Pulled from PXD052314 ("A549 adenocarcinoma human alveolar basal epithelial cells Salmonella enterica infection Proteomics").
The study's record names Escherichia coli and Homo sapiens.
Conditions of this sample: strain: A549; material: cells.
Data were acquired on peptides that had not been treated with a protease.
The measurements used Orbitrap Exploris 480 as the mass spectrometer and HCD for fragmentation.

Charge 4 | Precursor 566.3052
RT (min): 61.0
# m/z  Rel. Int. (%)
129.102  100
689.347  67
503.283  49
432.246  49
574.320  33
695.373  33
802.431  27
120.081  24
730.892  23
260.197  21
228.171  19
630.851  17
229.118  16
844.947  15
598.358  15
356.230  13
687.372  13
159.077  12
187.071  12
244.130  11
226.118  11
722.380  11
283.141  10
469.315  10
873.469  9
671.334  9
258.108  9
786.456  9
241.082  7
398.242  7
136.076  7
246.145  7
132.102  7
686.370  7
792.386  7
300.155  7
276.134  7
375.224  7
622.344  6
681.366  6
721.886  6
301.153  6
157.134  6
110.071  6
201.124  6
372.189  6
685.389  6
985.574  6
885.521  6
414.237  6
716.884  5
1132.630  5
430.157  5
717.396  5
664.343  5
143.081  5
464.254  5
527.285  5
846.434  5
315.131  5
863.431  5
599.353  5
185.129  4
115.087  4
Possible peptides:
#1 VKQIESKTAFQEALDAAGDKL, probability 98%
Mods: none
Elemental formula: C99H164N26O34
Precursor mass error: +0.6 ppm
Intensity explained: 73%
Bonds covered: 17 of 20
Species: Homo sapiens
Ions assigned:
| m/z | ion |
|---|---|
| 689.35 | y7 |
| 503.28 | y5 |
| 432.25 | y4 |
| 574.32 | y6 |
| 695.37 | b12++ |
| 802.43 | y8 |
| 120.08 | imm(F) |
| 730.89 | b13++ |
| 260.20 | y2 |
| 228.17 | b2 |
| 630.85 | b11++ |
| 229.12 | int(LD) |
| 844.95 | b15++ |
| 598.36 | b5 |
| 356.23 | b3 |
| 159.08 | int(DA-CO) |
| 187.07 | int(DA) |
| 244.13 | int(DK) |
| 722.38 | b13-NH3++ |
| 469.32 | b4 |
| 873.47 | y9 |
| 671.33 | y7-H2O |
| 258.11 | int(QE) |
| 398.24 | b7-H2O++ |
| 132.10 | y1 |
| 686.37 | b12-H2O++ |
| 300.16 | int(ALD) |
| 276.13 | int(FQ) |
| 375.22 | y3 |
| 622.34 | b11-NH3++ |
| 721.89 | b13-H2O++ |
| 301.15 | int(GDK) |
| 157.13 | int(AL-CO) |
| 201.12 | int(LD-CO) |
| 372.19 | int(AGDK) |
| 685.39 | b6 |
| 985.57 | b9 |
| 414.24 | y4-H2O |
| 1132.63 | b10 |
| 143.08 | int(AA) |
| 315.13 | int(DAAG) |
| 185.13 | int(AL) |
| 115.09 | int(AA-CO) |